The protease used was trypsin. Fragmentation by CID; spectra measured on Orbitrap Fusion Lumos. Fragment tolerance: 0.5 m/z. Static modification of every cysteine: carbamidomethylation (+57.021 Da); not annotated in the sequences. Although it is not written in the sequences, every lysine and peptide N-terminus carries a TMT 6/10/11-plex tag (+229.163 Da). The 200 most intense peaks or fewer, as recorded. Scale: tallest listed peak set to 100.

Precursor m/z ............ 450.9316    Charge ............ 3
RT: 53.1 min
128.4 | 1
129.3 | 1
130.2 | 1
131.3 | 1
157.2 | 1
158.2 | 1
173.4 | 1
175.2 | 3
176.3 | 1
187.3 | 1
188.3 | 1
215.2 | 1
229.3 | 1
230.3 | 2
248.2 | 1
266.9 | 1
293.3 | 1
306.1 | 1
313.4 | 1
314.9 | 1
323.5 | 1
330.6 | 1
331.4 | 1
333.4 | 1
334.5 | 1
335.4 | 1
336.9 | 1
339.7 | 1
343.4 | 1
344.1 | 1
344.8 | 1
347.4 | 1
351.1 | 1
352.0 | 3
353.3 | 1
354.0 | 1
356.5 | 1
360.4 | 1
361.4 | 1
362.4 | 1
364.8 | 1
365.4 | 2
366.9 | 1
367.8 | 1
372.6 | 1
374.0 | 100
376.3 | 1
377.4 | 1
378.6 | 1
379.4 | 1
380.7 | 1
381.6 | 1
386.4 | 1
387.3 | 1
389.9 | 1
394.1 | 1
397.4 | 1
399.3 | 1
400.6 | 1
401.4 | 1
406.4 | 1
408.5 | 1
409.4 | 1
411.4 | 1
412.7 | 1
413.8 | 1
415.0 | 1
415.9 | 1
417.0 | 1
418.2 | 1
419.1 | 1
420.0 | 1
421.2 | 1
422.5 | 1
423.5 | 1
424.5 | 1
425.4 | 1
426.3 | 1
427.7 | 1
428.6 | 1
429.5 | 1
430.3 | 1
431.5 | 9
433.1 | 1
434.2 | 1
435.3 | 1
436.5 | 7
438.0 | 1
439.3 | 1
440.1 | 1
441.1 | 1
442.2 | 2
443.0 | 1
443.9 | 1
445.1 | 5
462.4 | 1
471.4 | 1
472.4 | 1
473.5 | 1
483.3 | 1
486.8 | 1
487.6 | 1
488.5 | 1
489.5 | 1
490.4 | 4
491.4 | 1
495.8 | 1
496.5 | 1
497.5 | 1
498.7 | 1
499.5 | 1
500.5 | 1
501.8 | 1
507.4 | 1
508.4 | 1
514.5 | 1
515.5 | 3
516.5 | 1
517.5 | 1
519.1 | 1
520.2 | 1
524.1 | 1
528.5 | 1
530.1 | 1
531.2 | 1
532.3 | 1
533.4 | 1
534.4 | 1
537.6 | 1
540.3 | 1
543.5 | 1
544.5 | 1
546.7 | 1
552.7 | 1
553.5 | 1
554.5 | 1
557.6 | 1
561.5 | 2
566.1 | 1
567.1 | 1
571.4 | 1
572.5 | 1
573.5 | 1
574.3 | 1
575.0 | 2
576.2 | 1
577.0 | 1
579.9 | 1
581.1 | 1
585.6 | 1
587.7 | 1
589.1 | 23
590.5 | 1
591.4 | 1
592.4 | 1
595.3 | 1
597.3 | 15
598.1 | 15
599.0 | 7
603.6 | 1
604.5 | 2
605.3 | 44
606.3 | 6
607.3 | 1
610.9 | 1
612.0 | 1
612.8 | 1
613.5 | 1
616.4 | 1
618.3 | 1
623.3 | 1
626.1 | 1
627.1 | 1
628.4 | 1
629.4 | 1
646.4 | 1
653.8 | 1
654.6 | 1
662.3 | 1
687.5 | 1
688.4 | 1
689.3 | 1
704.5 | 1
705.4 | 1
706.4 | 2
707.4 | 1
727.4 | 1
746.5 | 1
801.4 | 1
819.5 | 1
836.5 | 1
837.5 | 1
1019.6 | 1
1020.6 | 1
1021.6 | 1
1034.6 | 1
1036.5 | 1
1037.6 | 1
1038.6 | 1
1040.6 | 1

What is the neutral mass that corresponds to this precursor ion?
From (m/z − 1.00728) × 3 we get 1349.773 Da.

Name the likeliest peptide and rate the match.
MEDTLKR (confidence 0.98)

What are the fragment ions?
374.0,y4++
605.3,b3
589.1,b6++
431.5,y5++
606.3,b3 isotope
445.1,p-H2O+++
490.4,b2
515.5,y2-NH3
175.2,y1
706.4,b4
491.4,b2 isotope
516.5,y2-NH3 isotope
707.4,b4 isotope

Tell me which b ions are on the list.
b2, b3, b4 and b6.

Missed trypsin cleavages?
1: after K6.

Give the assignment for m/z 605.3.
m/z 605.3 is b3: the first 3 residues (MED), charge 1+.

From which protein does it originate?
Glycine--tRNA ligase (GARS1, P41250), residues 124 to 130.